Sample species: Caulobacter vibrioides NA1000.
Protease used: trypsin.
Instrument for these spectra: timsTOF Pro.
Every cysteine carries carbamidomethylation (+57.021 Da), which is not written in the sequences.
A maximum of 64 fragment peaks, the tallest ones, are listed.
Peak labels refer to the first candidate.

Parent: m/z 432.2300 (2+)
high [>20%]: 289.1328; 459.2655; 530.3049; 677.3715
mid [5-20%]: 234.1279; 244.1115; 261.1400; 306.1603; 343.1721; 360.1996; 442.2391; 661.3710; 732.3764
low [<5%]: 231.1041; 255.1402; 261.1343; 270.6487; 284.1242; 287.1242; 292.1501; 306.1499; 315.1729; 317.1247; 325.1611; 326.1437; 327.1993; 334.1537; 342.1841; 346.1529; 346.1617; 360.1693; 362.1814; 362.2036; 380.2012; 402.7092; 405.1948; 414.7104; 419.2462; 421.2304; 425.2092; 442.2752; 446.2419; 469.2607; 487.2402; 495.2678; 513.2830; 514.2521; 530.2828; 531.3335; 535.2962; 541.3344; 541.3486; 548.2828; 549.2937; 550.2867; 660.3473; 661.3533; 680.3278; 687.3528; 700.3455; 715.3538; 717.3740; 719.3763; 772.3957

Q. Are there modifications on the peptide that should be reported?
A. No.

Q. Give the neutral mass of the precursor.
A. Multiplying (m/z − 1.00728) by 2 gives a neutral mass of 862.445 Da.

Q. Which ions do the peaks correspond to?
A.
360.1996  y3 +QGR
459.2655  y4 +V
530.3049  y5 +A
677.3715  y6 +F
334.1537  b2 +WF
405.1948  b3 +A
343.1721  y3-NH3
442.2391  y4-NH3
513.2830  y5-NH3
660.3473  y6-NH3
306.1603  a2
446.2419  int. FAVQ

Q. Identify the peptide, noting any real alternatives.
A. WFAVQGR
Confidence in the match: 0.95

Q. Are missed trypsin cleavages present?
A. Count: 0.

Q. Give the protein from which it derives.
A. Aminopeptidase N (pepN, P37893), residues 742 to 748.